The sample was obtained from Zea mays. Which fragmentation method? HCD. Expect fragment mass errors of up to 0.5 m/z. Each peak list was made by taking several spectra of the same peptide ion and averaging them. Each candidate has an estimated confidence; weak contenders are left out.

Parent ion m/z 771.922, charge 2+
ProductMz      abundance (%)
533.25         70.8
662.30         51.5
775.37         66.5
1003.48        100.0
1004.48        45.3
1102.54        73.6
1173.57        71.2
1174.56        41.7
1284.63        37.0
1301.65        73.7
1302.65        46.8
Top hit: IQQAVEVLESGLEK [confident, 99%]
Share of listed intensity explained: 100%; Bonds covered: 7 of 13
Peak annotations:
- 533.25: y5
- 662.30: y6
- 775.37: y7
- 1003.48: y9
- 1102.54: y10
- 1173.57: y11
- 1301.65: y12
- 1284.63: y12-NH3
- 1004.48: y9 13C
- 1174.56: y11 13C
- 1302.65: y12 13C